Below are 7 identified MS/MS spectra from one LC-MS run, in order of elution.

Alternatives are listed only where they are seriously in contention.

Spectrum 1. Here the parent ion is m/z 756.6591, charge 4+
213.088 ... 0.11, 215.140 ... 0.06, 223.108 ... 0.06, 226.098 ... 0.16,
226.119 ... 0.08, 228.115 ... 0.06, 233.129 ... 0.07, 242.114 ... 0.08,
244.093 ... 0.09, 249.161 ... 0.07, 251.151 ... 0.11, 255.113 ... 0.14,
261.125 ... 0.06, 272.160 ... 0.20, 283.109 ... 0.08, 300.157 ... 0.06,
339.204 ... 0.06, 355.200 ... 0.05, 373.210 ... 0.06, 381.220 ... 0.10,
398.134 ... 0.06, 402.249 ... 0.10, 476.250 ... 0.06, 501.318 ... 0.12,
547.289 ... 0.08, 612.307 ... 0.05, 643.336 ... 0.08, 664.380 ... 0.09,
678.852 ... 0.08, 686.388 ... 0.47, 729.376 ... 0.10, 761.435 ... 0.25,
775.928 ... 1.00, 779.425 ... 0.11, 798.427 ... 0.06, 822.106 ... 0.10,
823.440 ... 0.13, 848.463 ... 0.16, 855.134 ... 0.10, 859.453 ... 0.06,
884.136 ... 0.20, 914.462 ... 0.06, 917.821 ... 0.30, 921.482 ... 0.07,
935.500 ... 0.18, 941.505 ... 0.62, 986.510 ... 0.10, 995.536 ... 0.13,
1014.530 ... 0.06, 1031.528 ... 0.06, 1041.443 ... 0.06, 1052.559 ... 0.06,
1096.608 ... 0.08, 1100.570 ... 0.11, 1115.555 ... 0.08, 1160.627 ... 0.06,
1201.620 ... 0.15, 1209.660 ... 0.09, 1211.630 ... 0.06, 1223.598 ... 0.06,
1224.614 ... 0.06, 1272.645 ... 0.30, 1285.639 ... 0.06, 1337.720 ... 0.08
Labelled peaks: [(402.249, "y3"), (501.318, "y4"), (664.380, "y5"), (761.435, "y6"), (381.220, "y6++"), (848.463, "y7"), (995.536, "y8"), (1209.660, "y10"), (1337.720, "y11"), (775.928, "y13++"), (822.106, "y21+++"), (855.134, "y22+++"), (884.136, "y23+++"), (917.821, "y24+++"), (941.505, "y25+++"), (272.160, "b3"), (373.210, "b4"), (1014.530, "b19++"), (1052.559, "y18-NH3++"), (355.200, "b4-H2O"), (215.140, "internal TI"), (233.129, "internal PY-CO"), (261.125, "internal PY"), (300.157, "internal ELG")]
Proposed peptides:
- SLATSVETIRELGDGRQTIFSPYVLNR with an M+1 precursor (99%)
Modifications: none; Explained intensity: 51%; Observed mass: 3022.607 Da (M+1 peak)

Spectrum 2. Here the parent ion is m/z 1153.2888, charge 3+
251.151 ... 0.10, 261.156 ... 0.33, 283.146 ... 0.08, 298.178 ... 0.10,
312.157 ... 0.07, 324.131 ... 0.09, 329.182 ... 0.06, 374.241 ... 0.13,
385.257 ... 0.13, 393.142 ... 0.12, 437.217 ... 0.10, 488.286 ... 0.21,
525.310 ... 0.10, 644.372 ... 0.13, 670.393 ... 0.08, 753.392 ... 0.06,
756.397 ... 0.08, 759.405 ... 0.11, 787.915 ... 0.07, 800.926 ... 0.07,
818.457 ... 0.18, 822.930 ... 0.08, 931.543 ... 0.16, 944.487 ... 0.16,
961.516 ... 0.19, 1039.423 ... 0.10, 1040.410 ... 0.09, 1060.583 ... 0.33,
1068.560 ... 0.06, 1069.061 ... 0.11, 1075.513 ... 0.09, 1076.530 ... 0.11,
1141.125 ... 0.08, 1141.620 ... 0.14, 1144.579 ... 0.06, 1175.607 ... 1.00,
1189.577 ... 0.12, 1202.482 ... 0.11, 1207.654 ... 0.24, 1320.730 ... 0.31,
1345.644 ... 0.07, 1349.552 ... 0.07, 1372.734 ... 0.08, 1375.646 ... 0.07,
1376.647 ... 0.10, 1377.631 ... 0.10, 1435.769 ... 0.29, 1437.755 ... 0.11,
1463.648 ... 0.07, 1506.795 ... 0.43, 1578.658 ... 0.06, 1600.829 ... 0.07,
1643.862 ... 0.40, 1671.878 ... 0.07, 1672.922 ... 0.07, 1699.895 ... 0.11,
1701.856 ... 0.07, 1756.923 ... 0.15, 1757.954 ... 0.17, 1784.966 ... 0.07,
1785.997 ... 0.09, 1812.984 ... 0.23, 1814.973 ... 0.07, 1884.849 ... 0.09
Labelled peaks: [(385.257, "y3"), (818.457, "y7"), (931.543, "y8"), (1207.654, "y10"), (1320.730, "y11"), (1435.769, "y12"), (1506.795, "y13"), (1643.862, "y14"), (1756.923, "y15"), (1141.125, "y21++"), (670.393, "b6"), (961.516, "b8"), (1060.583, "b9"), (1175.607, "b10"), (1600.829, "b15"), (800.926, "b15++"), (1699.895, "b16"), (1812.984, "b17"), (1068.560, "b20++"), (944.487, "b8-NH3"), (756.397, "b14-H2O++"), (251.151, "internal LH"), (298.178, "internal PVT"), (312.157, "internal VDP"), (324.131, "internal HAD"), (329.182, "internal VTGA"), (437.217, "internal LHAD"), (1069.061, "b20++ iso1"), (1141.620, "y21++ iso1")]
Proposed peptides:
- TALLRDYQVDPVTGAVLHADLFEISMSKPIR with an M+2 precursor (90%)
Modifications: none; Explained intensity: 61%; Observed mass: 3456.845 Da (M+2 peak)

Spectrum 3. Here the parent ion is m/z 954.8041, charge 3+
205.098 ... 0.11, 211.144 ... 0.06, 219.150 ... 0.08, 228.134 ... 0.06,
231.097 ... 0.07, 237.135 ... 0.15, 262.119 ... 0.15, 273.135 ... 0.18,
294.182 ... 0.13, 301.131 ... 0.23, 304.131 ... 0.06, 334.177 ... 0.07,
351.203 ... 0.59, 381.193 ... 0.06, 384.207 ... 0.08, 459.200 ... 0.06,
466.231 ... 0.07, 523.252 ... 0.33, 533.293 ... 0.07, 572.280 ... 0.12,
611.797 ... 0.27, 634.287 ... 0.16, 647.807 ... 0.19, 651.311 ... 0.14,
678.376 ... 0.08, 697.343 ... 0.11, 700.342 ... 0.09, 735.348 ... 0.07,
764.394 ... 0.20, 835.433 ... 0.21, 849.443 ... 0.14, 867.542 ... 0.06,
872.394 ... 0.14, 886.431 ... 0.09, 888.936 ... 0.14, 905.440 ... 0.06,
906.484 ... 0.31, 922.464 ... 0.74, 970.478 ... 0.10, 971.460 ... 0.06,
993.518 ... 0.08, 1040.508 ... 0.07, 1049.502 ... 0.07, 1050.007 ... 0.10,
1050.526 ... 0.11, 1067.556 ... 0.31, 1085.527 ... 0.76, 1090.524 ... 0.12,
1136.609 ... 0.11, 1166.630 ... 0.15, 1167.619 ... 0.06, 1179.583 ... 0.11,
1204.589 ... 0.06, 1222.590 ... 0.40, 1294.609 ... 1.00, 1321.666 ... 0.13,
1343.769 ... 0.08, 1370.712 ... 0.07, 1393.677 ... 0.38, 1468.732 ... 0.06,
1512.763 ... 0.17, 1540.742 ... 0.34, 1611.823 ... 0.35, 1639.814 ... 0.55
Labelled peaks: [(294.182, "y2"), (351.203, "y3"), (466.231, "y4"), (523.252, "y5"), (651.311, "y6"), (764.394, "y7"), (835.433, "y8"), (922.464, "y9"), (1085.527, "y10"), (1222.590, "y11"), (611.797, "y11++"), (1321.666, "y12"), (1468.732, "y13"), (205.098, "b2"), (262.119, "b3"), (678.376, "b6"), (906.484, "b8"), (993.518, "b9"), (1179.583, "b11"), (1294.609, "b12"), (647.807, "b12++"), (1393.677, "b13"), (697.343, "b13++"), (1540.742, "b14"), (1639.814, "b15"), (888.936, "b16++"), (970.478, "b17++"), (1049.502, "b19++"), (334.177, "y3-NH3"), (634.287, "y6-NH3"), (905.440, "y9-NH3"), (1040.508, "b19-H2O++"), (1611.823, "a15"), (237.135, "internal VH"), (273.135, "internal HY-CO"), (301.131, "internal HY"), (384.207, "internal FVH"), (459.200, "internal HYSA"), (1050.007, "b19++ iso1")]
Proposed peptides:
- GFGFIRLDSGEDVFVHYSALQGDGFK with an M+1 precursor (99%)
Modifications: none; Explained intensity: 79%; Observed mass: 2861.390 Da (M+1 peak)

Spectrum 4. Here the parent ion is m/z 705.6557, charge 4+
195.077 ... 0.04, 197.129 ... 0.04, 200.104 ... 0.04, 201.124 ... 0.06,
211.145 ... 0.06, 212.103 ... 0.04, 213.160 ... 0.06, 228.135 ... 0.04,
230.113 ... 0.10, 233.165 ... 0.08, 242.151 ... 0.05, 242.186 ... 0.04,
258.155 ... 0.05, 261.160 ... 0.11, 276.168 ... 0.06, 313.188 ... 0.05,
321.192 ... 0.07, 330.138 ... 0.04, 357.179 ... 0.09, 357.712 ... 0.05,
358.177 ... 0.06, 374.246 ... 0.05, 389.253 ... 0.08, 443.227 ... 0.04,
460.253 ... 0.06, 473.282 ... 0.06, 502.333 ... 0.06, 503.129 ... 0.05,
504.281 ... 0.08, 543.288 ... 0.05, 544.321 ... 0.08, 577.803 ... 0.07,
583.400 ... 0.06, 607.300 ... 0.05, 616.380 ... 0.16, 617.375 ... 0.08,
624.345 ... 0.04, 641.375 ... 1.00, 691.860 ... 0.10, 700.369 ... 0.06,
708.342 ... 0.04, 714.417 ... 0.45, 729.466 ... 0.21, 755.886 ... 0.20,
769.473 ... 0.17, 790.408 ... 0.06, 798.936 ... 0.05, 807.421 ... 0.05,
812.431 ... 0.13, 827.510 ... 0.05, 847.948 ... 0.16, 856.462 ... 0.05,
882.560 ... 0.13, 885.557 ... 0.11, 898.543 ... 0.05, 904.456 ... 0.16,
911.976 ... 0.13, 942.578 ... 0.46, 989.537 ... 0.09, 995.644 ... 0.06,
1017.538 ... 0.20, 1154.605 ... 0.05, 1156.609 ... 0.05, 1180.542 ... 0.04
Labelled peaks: [(473.282, "y4"), (544.321, "y5"), (641.375, "y6"), (321.192, "y6++"), (769.473, "y7"), (882.560, "y8"), (995.644, "y9"), (790.408, "b6"), (904.456, "b7"), (1017.538, "b8"), (1154.605, "b9"), (577.803, "b9++"), (691.860, "b11++"), (755.886, "b12++"), (812.431, "b13++"), (847.948, "b14++"), (911.976, "b15++"), (624.345, "y6-NH3"), (989.537, "a8"), (200.104, "internal AQ"), (228.135, "internal NI"), (242.151, "internal QL"), (242.186, "internal LK"), (313.188, "internal QLA"), (357.179, "internal LDQ"), (504.281, "internal IYNI")]
Proposed peptides:
- ELRDIYNIHLDQLAQLLKPALQGR with an M+2 precursor (99%)
Modifications: none; Explained intensity: 51%; Observed mass: 2818.594 Da (M+2 peak)

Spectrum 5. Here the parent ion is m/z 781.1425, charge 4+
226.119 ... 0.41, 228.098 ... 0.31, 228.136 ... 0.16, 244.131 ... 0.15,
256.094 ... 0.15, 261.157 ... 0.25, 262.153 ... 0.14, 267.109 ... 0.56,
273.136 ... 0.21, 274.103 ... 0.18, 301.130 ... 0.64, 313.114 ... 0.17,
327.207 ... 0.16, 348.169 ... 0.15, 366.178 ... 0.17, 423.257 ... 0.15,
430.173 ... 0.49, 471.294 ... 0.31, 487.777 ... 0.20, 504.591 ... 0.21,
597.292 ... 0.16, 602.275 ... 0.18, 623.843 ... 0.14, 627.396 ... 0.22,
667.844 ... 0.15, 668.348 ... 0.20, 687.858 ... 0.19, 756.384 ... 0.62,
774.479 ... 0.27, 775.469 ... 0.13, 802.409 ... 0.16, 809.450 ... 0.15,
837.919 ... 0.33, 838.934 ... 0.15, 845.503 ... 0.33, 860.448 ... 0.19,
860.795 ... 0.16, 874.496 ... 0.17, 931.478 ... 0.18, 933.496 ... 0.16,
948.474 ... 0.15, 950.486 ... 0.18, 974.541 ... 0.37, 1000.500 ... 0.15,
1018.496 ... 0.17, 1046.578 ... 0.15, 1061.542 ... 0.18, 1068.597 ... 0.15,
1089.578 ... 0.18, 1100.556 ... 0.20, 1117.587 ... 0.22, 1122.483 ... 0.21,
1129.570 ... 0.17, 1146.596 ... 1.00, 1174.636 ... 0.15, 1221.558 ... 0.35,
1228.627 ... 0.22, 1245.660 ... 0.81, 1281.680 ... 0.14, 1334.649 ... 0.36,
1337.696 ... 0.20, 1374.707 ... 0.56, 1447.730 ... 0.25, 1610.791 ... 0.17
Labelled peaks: [(261.157, "y2"), (471.294, "y4"), (627.396, "y5"), (845.503, "y7"), (423.257, "y7++"), (974.541, "y8"), (487.777, "y8++"), (1089.578, "y9"), (1146.596, "y10"), (1245.660, "y11"), (1374.707, "y12"), (687.858, "y12++"), (756.384, "y13++"), (504.591, "y13+++"), (837.919, "y14++"), (860.448, "y21+++"), (274.103, "b3"), (1122.483, "b10"), (1221.558, "b11"), (1334.649, "b12"), (1447.730, "b13"), (1610.791, "b14"), (244.131, "y2-NH3"), (1129.570, "y10-NH3"), (1228.627, "y11-NH3"), (1281.680, "y21-NH3++"), (256.094, "b3-H2O"), (313.114, "b4-H2O"), (602.275, "b11-H2O++"), (228.136, "internal LN"), (267.109, "internal HE"), (273.136, "internal YH-CO"), (301.130, "internal YH"), (348.169, "internal HEV-H2O"), (366.178, "internal HEV"), (430.173, "internal YHE")]
Proposed peptides:
- N[Deamidated]GTGPDFREFVLIYHEVGDEAFRPLNK (95%)
Modifications: deamidation on N1; Explained intensity: 68%; Observed mass: 3120.541 Da

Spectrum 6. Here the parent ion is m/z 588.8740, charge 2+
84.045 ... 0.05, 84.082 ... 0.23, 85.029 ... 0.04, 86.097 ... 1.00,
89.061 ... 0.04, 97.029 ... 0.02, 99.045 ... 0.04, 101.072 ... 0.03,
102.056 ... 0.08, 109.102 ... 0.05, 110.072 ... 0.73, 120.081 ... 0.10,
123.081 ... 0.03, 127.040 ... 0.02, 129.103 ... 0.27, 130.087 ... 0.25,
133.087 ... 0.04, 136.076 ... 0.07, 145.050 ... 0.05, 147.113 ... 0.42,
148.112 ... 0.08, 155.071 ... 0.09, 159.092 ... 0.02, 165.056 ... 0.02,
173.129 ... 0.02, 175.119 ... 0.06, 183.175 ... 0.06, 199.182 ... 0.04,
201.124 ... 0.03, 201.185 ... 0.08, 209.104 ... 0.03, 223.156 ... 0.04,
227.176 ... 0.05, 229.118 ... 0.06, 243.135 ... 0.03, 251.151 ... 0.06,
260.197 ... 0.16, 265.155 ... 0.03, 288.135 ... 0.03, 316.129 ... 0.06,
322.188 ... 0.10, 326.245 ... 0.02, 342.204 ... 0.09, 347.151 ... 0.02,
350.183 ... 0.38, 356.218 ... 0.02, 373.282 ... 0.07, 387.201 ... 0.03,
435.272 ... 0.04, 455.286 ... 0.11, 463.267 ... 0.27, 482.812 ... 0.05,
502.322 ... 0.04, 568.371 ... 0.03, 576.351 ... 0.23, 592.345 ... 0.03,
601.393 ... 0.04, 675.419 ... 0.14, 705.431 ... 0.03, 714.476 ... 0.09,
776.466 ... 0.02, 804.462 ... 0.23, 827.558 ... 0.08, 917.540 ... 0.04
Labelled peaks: [(147.113, "y1"), (260.197, "y2"), (373.282, "y3"), (502.322, "y4"), (601.393, "y5"), (714.476, "y6"), (827.558, "y7"), (482.812, "y8++"), (350.183, "b3"), (463.267, "b4"), (576.351, "b5"), (675.419, "b6"), (804.462, "b7"), (917.540, "b8"), (129.103, "y1-H2O"), (130.087, "y1-NH3"), (322.188, "a3"), (435.272, "a4"), (776.466, "a7"), (199.182, "internal LL-CO"), (201.124, "internal VE-CO"), (209.104, "internal AH"), (223.156, "internal HL-CO"), (227.176, "internal LL"), (229.118, "internal VE"), (243.135, "internal EL"), (251.151, "internal HL"), (326.245, "internal LLV"), (342.204, "internal LVE"), (356.218, "internal ELI"), (455.286, "internal LLVE"), (84.045, "Imm-E-H2O"), (84.082, "Imm-K-NH3"), (86.097, "Imm-L/I"), (102.056, "Imm-E"), (110.072, "Imm-H")]
Proposed peptides:
- [Formyl]-LAHLLVELIK (85%)
Modifications: formylation on the N-terminus; Explained intensity: 82%; Observed mass: 1175.733 Da

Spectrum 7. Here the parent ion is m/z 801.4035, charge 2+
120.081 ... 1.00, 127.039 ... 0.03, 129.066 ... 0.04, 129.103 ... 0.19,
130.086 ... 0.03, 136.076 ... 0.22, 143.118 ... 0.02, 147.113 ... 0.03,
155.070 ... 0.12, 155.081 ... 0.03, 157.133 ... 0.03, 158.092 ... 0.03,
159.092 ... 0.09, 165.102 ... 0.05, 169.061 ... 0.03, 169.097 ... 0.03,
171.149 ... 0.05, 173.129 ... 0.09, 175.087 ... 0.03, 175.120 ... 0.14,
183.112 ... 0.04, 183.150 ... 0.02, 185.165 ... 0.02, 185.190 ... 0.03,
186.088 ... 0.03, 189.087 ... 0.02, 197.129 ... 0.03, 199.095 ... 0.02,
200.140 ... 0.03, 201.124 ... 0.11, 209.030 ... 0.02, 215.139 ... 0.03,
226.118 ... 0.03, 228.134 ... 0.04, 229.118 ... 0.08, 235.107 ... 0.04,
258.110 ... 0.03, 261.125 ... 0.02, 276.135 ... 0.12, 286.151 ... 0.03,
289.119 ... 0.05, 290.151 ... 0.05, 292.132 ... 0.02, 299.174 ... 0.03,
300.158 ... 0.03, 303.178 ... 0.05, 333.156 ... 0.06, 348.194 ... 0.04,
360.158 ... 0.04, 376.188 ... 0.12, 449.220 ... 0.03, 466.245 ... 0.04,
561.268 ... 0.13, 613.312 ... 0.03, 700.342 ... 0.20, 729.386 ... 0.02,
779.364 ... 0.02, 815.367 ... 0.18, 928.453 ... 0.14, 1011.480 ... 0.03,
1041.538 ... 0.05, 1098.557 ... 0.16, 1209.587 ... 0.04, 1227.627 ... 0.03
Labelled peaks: [(175.120, "y1"), (303.178, "y2"), (466.245, "y3"), (613.312, "y4"), (700.342, "y5"), (815.367, "y6"), (928.453, "y7"), (1041.538, "y8"), (1098.557, "y9"), (229.118, "b2"), (376.188, "b3"), (561.268, "b5"), (158.092, "y1-NH3"), (286.151, "y2-NH3"), (449.220, "y3-NH3"), (1209.587, "y10-NH3"), (201.124, "a2"), (348.194, "a3"), (186.088, "internal QG"), (235.107, "internal SF"), (276.135, "internal FQ"), (292.132, "internal YQ"), (299.174, "internal QGL"), (333.156, "internal FQG"), (120.081, "Imm-F"), (136.076, "Imm-Y")]
Proposed peptides:
- [Formyl]-SIFQGLIDSFYQR (85%)
Modifications: formylation on the N-terminus; Explained intensity: 67%; Observed mass: 1600.792 Da

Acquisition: The analysed material came from Nitrospira moscoviensis. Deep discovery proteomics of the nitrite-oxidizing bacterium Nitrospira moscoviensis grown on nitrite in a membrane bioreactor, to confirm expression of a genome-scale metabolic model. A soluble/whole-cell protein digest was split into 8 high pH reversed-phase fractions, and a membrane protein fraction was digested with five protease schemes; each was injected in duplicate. Sample conditions: strain: M-1; genome: NZ_CP011801.1; material: cells; medium: NOB mineral salts medium with nitrite; setting: membrane bioreactor, steady state; extract: membrane protein fraction (DDM solubilised). Proteins were subjected to digestion with trypsin. Spectra from Q Exactive.